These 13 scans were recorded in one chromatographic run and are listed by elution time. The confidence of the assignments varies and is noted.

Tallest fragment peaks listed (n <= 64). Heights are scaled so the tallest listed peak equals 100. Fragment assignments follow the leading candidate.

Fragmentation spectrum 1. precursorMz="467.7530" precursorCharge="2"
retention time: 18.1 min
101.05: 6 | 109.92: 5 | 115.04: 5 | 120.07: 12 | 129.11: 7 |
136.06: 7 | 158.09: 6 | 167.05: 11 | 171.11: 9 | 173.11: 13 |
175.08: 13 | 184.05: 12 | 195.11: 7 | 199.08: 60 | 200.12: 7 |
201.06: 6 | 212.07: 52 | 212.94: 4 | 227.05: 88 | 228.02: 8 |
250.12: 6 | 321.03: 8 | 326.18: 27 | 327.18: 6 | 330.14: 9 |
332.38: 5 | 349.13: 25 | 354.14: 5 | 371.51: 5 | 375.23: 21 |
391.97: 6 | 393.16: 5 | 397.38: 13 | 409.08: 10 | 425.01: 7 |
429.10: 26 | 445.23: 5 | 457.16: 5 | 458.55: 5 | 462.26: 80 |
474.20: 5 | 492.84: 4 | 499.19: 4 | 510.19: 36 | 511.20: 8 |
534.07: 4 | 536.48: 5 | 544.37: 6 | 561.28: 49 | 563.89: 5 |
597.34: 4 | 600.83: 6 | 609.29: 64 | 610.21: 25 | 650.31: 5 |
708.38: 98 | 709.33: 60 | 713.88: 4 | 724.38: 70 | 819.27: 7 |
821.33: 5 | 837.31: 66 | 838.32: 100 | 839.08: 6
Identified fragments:
mz,ion
175.08,y(1)
409.08,y(3)
510.19,y(4)
609.29,y(5)
708.38,y(6)
837.31,y(7)
227.05,b(2)
326.18,b(3)
597.34,b(6)
158.09,y(1)-NH3
321.03,y(2)-NH3
199.08,a(2)
136.06,imm(Y)
511.20,y(4) iso1
610.21,y(5) iso1
Best hit: PEVVTAYR
Conf.: 99%
Close rivals: nothing close
Elemental formula: C42H67N11O13; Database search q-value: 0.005; Observed mass: 933.491 Da; Peptide ends: one end was not made by the enzyme

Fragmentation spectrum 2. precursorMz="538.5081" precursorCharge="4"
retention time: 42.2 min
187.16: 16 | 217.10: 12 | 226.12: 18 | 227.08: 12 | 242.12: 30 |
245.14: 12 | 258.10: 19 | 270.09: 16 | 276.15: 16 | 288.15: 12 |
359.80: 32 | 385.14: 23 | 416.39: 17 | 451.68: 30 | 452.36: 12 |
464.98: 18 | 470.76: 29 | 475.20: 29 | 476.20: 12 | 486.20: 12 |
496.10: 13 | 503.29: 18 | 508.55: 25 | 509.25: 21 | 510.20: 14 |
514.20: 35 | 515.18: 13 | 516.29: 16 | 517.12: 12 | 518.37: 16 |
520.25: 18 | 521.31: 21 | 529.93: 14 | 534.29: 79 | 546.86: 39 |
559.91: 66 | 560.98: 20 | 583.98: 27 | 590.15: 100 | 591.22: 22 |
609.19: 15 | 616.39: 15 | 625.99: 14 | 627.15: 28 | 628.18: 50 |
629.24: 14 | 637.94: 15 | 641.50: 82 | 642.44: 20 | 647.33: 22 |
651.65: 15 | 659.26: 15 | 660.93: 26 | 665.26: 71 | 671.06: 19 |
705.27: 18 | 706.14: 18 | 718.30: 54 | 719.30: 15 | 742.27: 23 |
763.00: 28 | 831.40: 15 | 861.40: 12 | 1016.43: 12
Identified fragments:
mz,ion
276.15,y(2)
475.20,y(4)
590.15,y(5)
718.30,y(6)
359.80,y(6)(2+)
831.40,y(7)
416.39,y(7)(2+)
451.68,y(8)(2+)
516.29,y(9)(2+)
559.91,y(10)(2+)
641.50,y(11)(2+)
705.27,y(12)(2+)
470.76,y(12)(3+)
763.00,y(13)(2+)
546.86,y(14)(3+)
665.26,y(17)(3+)
288.15,b(3)
385.14,b(4)
514.20,b(5)
627.15,b(6)
742.27,b(7)
660.93,b(12)(2+)
270.09,b(3)-H2O
496.10,b(5)-H2O
609.19,b(6)-H2O
534.29,p-H2O(4+)
476.20,y(4) iso1
515.18,b(5) iso1
591.22,y(5) iso1
719.30,y(6) iso1
Best hit: GTED(-h2o)ELDKYSEALKDAQEK
Conf.: 65%
Close rivals: GTEDE(-h2o)LDKYSEALKDAQEK (15%); GT(-h2o)EDELDKYSEALKDAQEK (5%)
Positional isomers that this scan does not fully resolve.
Observed mass: 2150.003 Da

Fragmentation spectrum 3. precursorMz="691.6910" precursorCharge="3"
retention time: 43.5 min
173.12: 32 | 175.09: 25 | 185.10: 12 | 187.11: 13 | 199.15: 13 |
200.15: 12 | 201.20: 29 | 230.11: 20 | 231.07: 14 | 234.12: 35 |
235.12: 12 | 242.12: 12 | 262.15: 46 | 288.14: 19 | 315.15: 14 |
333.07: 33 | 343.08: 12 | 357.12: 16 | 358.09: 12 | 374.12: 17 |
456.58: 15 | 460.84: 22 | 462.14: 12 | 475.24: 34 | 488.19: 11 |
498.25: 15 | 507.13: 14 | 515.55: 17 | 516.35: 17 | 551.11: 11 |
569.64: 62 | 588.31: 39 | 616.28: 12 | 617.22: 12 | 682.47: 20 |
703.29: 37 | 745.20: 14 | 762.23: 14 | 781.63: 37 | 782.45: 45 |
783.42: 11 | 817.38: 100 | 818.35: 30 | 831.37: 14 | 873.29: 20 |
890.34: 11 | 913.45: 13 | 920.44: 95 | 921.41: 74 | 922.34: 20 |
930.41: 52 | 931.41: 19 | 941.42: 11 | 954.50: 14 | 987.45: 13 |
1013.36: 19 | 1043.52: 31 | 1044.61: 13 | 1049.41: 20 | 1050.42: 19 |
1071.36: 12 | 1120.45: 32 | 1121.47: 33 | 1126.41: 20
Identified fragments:
mz,ion
175.09,y(1)
374.12,y(3)
475.24,y(4)
588.31,y(5)
703.29,y(6)
817.38,y(7)
930.41,y(8)
1043.52,y(9)
230.11,b(2)
488.19,b(4)
617.22,b(5)
745.20,b(6)
873.29,b(7)
357.12,y(3)-NH3
913.45,y(8)-NH3 or y(15)-H2O(2+)
818.35,y(7) iso1
931.41,y(8) iso1
1044.61,y(9) iso1
Best hit: TKEEEQQR(cit)LINDLTAQR
Conf.: 99%
Close rivals: nothing close
Elemental formula: C85H145N27O33; Observed mass: 2072.051 Da

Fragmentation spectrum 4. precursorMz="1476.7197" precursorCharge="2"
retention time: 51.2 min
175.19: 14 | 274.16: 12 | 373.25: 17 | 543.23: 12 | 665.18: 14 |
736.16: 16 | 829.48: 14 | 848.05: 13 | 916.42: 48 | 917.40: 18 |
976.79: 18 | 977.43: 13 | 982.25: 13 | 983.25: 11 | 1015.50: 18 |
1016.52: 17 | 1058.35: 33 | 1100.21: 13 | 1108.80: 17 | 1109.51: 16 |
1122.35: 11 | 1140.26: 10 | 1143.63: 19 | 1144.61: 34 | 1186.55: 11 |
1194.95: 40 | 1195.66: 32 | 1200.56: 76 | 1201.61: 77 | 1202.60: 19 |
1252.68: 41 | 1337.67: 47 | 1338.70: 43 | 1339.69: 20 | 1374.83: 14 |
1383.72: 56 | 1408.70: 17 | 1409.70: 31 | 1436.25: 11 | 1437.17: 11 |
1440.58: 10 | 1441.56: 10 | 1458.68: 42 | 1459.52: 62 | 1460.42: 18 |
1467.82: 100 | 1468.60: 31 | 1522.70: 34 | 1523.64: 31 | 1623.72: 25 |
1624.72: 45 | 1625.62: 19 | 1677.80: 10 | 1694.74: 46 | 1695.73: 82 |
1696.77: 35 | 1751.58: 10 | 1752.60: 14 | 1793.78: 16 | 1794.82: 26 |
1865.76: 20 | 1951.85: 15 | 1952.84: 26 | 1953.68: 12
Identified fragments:
mz,ion
175.19,y(1)
274.16,y(2)
373.25,y(3)
543.23,y(5)
829.48,y(8)
916.42,y(9)
1015.50,y(10)
1143.63,y(11)
1200.56,y(12)
1337.67,y(13)
1408.70,y(14)
1523.64,y(15)
1624.72,y(16)
1695.73,y(17)
1794.82,y(18)
1865.76,y(19)
1952.84,y(20)
976.79,y(20)(2+)
1058.35,y(21)(2+)
1144.61,y(23)(2+)
1194.95,y(24)(2+)
1252.68,y(25)(2+)
1383.72,y(27)(2+)
1441.56,y(28)(2+)
665.18,b(6)
736.16,b(7)
1752.60,b(17)
1677.80,y(17)-H2O
982.25,b(9)-H2O
1140.26,b(11)-H2O
1467.82,p-H2O(2+)
917.40,y(9) iso1
1338.70,y(13) iso1
1625.62,y(16) iso1
1696.77,y(17) iso1
1953.68,y(20) iso1
Best hit: ADFDDTATYSAVATN(deam)AHGQVSTNAAVVVR
Conf.: 45%
Close rivals: ADFDDTATYSAVATNAHGQVSTNAAVVVR at M+1 (40%); ADFDDTATYSAVATNAHGQ(deam)VSTNAAVVVR (5%)
The extra dalton could be deamidation or an isotope peak.
Organism: Homo sapiens; Observed mass: 2951.425 Da

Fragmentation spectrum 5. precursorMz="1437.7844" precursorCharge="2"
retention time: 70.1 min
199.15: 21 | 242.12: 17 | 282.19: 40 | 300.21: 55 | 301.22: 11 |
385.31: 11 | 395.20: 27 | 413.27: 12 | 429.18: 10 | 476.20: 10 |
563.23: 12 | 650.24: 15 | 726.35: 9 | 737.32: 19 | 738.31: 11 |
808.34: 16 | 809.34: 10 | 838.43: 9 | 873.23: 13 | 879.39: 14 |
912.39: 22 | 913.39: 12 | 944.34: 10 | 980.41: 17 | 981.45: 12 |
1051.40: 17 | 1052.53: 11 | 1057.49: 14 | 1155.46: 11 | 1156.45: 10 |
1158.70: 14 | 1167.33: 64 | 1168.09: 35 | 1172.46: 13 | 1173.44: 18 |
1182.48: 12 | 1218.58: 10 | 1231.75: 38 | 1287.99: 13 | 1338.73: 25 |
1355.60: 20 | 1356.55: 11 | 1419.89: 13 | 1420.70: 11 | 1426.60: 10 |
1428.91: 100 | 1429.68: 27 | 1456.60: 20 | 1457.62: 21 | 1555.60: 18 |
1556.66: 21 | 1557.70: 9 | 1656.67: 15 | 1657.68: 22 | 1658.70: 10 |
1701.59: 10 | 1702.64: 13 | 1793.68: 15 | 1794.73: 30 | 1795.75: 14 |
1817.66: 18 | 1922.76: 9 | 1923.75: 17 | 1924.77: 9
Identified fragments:
mz,ion
726.35,y(5)
912.39,y(7)
1155.46,y(9)
1355.60,y(11)
1456.60,y(12)
1555.60,y(13)
1656.67,y(14)
1793.68,y(15)
1922.76,y(16)
1167.33,y(20)(2+)
199.15,b(2)
300.21,b(3)
413.27,b(4)
838.43,b(8)
282.19,b(3)-H2O
395.20,b(4)-H2O
385.31,a(4)
913.39,y(7) iso1
1356.55,y(11) iso1
1457.62,y(12) iso1
1556.66,y(13) iso1
Best hit: VVTLKPTVLEHTVTSLNEGEQYLFR at M+1
Conf.: 90%
Close rivals: VVTLKPTVLEHTVTSLN(deam)EGEQYLFR (5%)
The extra dalton could be deamidation or an isotope peak.
Elemental formula: C130H209N33O40; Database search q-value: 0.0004; Organism: Homo sapiens; Observed mass: 2873.554 Da (M+1 peak)

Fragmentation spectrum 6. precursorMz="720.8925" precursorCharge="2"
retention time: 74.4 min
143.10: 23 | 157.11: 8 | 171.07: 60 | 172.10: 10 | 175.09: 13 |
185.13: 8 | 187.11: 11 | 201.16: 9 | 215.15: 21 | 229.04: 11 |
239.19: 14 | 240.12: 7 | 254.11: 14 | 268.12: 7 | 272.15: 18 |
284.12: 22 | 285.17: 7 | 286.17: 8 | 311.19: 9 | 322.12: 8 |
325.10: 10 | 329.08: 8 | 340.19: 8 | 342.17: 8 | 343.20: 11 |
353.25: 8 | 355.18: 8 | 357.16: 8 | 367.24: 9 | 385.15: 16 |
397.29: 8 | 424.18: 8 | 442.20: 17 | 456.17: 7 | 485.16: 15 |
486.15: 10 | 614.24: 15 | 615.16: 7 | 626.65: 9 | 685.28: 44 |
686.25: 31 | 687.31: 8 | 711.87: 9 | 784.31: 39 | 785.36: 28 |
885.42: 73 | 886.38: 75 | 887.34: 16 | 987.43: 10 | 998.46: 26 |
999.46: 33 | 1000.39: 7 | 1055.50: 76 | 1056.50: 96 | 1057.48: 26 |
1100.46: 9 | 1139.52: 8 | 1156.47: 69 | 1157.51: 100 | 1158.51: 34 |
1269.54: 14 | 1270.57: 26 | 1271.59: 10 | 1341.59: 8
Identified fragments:
mz,ion
175.09,y(1)
322.12,y(2)
485.16,y(3)
614.24,y(4)
685.28,y(5)
784.31,y(6)
885.42,y(7)
998.46,y(8)
1055.50,y(9)
1156.47,y(10)
1269.54,y(11)
171.07,b(2)
284.12,b(3)
385.15,b(4)
442.20,b(5)
157.11,y(1)-H2O
1139.52,y(10)-NH3
367.24,b(4)-H2O
424.18,b(5)-H2O
1100.46,b(11)-H2O
143.10,a(2)
357.16,a(4)
615.16,y(4) iso1
Best hit: VALTGLTVAEYFR at M+1
Conf.: 40%
Close rivals: nothing close
Observed mass: 1439.770 Da (M+1 peak)

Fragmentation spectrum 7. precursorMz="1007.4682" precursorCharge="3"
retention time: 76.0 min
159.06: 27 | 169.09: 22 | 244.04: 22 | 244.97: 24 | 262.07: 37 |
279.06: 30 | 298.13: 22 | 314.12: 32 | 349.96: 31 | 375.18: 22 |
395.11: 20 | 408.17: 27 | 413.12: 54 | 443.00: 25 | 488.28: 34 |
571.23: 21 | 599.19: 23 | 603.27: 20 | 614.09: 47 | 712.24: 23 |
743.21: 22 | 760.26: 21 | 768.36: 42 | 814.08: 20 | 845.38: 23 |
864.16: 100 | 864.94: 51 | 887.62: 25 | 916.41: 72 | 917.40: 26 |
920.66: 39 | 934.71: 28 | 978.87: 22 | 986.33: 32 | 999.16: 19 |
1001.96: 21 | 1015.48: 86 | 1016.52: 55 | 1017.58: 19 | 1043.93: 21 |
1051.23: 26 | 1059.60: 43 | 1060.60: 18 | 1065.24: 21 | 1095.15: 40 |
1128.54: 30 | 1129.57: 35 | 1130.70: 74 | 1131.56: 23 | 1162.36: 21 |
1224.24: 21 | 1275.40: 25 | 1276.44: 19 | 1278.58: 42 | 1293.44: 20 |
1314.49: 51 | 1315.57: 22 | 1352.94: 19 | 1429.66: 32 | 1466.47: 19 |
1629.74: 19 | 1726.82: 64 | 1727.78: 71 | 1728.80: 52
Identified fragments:
mz,ion
262.07,y(2)
375.18,y(3)
488.28,y(4)
603.27,y(5)
845.38,y(7)
916.41,y(8)
1015.48,y(9)
1128.54,y(10)
1429.66,y(12)
1629.74,y(14)
1726.82,y(15)
864.16,y(15)(2+)
920.66,y(16)(2+)
1059.60,y(18)(2+)
1095.15,y(19)(2+)
1130.70,y(20)(2+)
760.26,b(7)
1065.24,b(10)
1293.44,b(12)
244.04,y(2)-H2O
443.00,b(4)-NH3
743.21,b(7)-NH3
1162.36,b(11)-H2O
1275.40,b(12)-H2O
244.97,y(2)-NH3 or y(4)(2+)
614.09,y(16)(3+) or b(6)-NH3
159.06,imm(W)
917.40,y(8) iso1
1016.52,y(9) iso1
1727.78,y(15) iso1
Best hit: QSDENGEAAYDLPAEDWIVANKDLIDK at M+1
Conf.: 80%
Close rivals: QSDEN(deam)GEAAYDLPAEDWIVANKDLIDK (5%)
The extra dalton could be deamidation or an isotope peak.
Organism: Homo sapiens; Observed mass: 3019.383 Da (M+1 peak)

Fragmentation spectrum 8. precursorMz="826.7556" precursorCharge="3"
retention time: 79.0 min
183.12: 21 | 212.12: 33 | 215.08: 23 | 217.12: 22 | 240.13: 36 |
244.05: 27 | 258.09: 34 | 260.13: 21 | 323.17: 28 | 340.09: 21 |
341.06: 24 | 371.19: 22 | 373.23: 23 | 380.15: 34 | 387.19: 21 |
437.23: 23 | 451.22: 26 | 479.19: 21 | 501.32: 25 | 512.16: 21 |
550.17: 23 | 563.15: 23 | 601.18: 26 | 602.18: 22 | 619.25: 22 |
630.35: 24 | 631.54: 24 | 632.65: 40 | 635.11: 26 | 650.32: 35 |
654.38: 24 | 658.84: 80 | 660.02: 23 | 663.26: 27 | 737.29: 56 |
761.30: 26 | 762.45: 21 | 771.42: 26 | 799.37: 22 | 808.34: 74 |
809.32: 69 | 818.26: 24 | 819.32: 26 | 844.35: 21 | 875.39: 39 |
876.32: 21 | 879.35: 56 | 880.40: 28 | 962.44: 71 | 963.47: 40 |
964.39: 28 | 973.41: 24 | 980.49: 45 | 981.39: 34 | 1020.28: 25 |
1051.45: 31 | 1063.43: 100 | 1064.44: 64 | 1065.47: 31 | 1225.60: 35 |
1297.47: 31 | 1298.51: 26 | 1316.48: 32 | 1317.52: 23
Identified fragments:
mz,ion
260.13,y(2)
373.23,y(3)
501.32,y(4)
630.35,y(5)
761.30,y(6)
875.39,y(7)
962.44,y(8)
1063.43,y(9)
258.09,b(2)
601.18,b(10)(2+)
1316.48,b(11)
658.84,b(11)(2+)
844.35,b(7)-H2O
973.41,b(8)-H2O
980.49,b(17)-H2O(2+)
876.32,y(7) iso1
963.47,y(8) iso1
1064.44,y(9) iso1
1317.52,b(11) iso1
Best hit: EKSEFKLELD(-h2o)DVTSNMEQIIK
Conf.: 30%
Close rivals: EKSEFKLE(-h2o)LDDVTSNMEQIIK (15%); EKSE(-h2o)FKLELDDVTSNMEQIIK (15%); EKS(-h2o)EFKLELDDVTSNMEQIIK (15%)
Positional isomers that this scan does not fully resolve.
Observed mass: 2477.245 Da

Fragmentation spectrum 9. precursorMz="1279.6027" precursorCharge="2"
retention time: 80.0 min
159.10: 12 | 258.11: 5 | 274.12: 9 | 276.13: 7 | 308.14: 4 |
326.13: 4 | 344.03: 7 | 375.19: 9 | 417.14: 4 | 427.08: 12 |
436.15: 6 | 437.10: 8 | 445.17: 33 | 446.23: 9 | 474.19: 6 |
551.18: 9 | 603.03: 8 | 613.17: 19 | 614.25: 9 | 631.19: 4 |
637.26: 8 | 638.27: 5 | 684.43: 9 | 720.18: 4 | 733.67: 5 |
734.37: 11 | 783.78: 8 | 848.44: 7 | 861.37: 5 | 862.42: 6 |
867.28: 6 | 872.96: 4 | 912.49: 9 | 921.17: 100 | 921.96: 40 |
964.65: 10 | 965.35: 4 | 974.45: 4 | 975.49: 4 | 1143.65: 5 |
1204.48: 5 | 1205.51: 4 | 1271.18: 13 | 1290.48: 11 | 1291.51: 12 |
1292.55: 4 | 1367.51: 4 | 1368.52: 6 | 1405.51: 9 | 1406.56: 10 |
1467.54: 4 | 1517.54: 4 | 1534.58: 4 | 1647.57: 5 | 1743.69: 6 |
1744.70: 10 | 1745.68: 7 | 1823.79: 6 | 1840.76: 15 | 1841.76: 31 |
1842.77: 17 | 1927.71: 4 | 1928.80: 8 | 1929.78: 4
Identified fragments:
mz,ion
276.13,y(2)
375.19,y(3)
474.19,y(4)
637.26,y(5)
861.37,y(7)
974.45,y(8)
1290.48,y(12)
1405.51,y(13)
1743.69,y(16)
1840.76,y(17)
921.17,y(17)(2+)
1927.71,y(18)
964.65,y(18)(2+)
344.03,b(3)
445.17,b(4)
631.19,b(5)
912.49,b(8)
258.11,y(2)-H2O
1823.79,y(17)-NH3
326.13,b(3)-H2O
427.08,b(4)-H2O
613.17,b(5)-H2O
417.14,a(4)
603.03,a(5)
159.10,imm(W)
446.23,b(4) iso1
614.25,b(5)-H2O iso1
Best hit: C(pyrocam)SLTWSPPLQDGGSDISHYVVEK
Conf.: 70%
Close rivals: nothing close
Observed mass: 2557.191 Da

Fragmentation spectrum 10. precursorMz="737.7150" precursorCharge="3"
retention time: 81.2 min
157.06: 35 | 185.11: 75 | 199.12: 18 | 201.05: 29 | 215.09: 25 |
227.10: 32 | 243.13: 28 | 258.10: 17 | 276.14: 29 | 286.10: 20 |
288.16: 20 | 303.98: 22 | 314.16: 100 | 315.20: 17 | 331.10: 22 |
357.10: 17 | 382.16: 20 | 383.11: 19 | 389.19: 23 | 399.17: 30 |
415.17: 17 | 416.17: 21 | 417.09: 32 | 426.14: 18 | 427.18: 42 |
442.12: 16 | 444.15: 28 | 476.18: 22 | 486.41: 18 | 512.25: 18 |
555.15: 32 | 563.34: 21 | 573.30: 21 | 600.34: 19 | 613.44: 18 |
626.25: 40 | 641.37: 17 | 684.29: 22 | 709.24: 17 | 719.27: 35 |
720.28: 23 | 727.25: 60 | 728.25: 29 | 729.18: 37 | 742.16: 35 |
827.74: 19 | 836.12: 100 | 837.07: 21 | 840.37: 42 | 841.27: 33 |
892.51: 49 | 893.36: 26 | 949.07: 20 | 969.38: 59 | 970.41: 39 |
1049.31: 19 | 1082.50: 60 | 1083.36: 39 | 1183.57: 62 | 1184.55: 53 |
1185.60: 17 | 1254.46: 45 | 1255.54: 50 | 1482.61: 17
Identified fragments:
mz,ion
303.98,y(2)
555.15,y(4)
626.25,y(5)
727.25,y(6)
840.37,y(7)
969.38,y(8)
1082.50,y(9)
1183.57,y(10)
1254.46,y(11)
684.29,y(12)(2+)
1482.61,y(13)
836.12,y(15)(2+)
892.51,y(16)(2+)
949.07,y(17)(2+)
1049.31,y(19)(2+)
185.11,b(2)
314.16,b(3)
427.18,b(4)
709.24,y(6)-H2O
399.17,a(4)
512.25,a(5)
157.06,a(2) or y(1)-H2O
286.10,a(3) or y(2)-H2O
742.16,y(13)(2+) or b(14)(2+)
970.41,y(8) iso1
1083.36,y(9) iso1
1184.55,y(10) iso1
Best hit: IAELLGMDLATLEITAHNER at M+1
Conf.: 75%
Close rivals: nothing close
Observed mass: 2210.123 Da (M+1 peak)

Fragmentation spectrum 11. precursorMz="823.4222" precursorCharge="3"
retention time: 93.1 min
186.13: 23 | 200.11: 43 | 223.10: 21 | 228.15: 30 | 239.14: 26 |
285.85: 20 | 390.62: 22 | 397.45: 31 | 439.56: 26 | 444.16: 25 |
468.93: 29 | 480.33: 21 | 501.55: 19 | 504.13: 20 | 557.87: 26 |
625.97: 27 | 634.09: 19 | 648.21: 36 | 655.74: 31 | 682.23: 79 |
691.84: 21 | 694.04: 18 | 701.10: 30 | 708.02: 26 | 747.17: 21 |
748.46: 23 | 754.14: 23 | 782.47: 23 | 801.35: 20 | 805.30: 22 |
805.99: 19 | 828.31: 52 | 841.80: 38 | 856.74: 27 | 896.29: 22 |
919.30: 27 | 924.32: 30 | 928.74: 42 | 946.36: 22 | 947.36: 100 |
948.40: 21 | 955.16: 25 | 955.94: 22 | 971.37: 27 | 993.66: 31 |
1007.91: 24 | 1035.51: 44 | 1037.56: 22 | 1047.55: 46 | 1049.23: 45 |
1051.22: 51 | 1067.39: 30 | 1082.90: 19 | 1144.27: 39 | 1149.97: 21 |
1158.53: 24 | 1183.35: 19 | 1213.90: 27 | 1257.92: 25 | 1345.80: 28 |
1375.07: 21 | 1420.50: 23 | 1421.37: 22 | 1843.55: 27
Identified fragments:
mz,ion
444.16,y(4)
501.55,y(5)
648.21,y(6)
946.36,y(9)
1047.55,y(10)
1035.51,y(20)(2+)
1149.97,y(22)(2+)
200.11,b(4)(2+)
955.16,b(10)
748.46,y(14)-H2O(2+)
805.99,y(15)-H2O(2+)
Best hit: GLDLN(deam)GGPDDPLQQTGQLFGGLVR
Conf.: 60%
Close rivals: GLDLNGGPDDPLQQTGQLFGGLVR at M+1 (5%)
Observed mass: 2467.245 Da

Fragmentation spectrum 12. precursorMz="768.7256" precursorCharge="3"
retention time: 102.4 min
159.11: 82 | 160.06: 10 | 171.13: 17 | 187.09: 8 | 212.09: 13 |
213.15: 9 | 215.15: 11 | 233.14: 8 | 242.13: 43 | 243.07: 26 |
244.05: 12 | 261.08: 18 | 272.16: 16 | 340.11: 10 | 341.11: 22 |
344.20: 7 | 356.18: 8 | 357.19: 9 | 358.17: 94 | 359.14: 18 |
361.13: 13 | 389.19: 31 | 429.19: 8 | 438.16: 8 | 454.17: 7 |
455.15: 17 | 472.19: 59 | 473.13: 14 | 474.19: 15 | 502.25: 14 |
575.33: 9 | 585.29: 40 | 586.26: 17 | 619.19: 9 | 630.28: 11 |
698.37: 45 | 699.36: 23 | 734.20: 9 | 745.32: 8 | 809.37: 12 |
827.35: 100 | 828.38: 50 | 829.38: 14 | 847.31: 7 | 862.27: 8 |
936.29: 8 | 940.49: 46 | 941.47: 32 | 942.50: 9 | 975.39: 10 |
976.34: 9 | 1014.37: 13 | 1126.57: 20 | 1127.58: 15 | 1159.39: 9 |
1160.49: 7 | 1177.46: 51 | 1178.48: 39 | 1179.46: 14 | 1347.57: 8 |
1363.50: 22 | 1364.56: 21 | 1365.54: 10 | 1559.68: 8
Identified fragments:
mz,ion
261.08,y(2)
358.17,y(3)
472.19,y(4)
585.29,y(5)
698.37,y(6)
827.35,y(7)
940.49,y(8)
1126.57,y(9)
171.13,b(2)
242.13,b(3)
389.19,b(4)
502.25,b(5)
630.28,b(6)
745.32,b(7)
1014.37,b(10)
1177.46,b(11)
1363.50,b(12)
340.11,y(3)-H2O
341.11,y(3)-NH3
454.17,y(4)-H2O
455.15,y(4)-NH3
809.37,y(7)-H2O
361.13,a(4)
159.11,imm(W)
359.14,y(3) iso1
473.13,y(4) iso1
586.26,y(5) iso1
699.36,y(6) iso1
828.38,y(7) iso1
941.47,y(8) iso1
1127.58,y(9) iso1
1178.48,b(11) iso1
1364.56,b(12) iso1
Best hit: GLAFIQDPDGYWIEILNPNK at M+1
Conf.: 60%
Close rivals: nothing close
Observed mass: 2303.155 Da (M+1 peak)

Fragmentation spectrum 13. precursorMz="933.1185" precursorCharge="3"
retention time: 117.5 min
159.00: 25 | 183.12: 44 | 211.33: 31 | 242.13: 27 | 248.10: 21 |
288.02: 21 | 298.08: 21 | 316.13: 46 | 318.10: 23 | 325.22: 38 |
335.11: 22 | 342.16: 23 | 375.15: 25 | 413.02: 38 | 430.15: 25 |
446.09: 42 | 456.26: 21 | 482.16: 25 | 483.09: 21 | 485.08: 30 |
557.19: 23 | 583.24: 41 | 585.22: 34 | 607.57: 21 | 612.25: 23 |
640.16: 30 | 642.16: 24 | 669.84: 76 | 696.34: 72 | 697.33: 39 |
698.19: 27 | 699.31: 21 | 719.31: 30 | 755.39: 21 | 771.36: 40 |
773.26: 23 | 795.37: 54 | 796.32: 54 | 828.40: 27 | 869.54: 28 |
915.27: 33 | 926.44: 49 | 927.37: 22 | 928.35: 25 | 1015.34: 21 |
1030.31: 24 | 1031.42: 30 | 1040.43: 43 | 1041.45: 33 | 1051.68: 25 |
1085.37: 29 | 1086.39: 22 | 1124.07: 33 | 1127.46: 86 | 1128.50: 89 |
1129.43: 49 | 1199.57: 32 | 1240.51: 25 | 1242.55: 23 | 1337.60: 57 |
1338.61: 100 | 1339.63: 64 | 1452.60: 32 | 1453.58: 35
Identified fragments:
mz,ion
248.10,y(2)
335.11,y(3)
482.16,y(4)
583.24,y(5)
696.34,y(6)
795.37,y(7)
926.44,y(8)
1040.43,y(9)
1127.46,y(10)
1240.51,y(11)
1337.60,y(12)
669.84,y(12)(2+)
1452.60,y(13)
316.13,b(2)
430.15,b(3)
640.16,b(5)
771.36,b(6)
828.40,b(7)
1085.37,b(9)
318.10,y(3)-NH3
298.08,b(2)-H2O
288.02,a(2)
612.25,a(5)
159.00,imm(W)
697.33,y(6) iso1
927.37,y(8) iso1
1041.45,y(9) iso1
1086.39,b(9) iso1
1453.58,y(13) iso1
Best hit: WENPLMGWASTADPLSNMVLTFSTK at M+1
Conf.: 85%
Close rivals: WENPLMGWASTADPLSN(deam)MVLTFSTK (5%)
The extra dalton could be deamidation or an isotope peak.
Elemental formula: C126H190N30O38S2; Organism: Homo sapiens; Observed mass: 2796.334 Da (M+1 peak)

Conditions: Sample organism: Homo sapiens. Sample details: material: skeletal muscle biopsy; clinical group: healthy (no neuromuscular disorder); extract: whole tissue protein lysate, tryptic digest. Enzymatic digestion was performed using trypsin. Acquisition: HCD on Orbitrap Fusion Lumos. Fragment masses are of low resolution, good to about 0.5 m/z.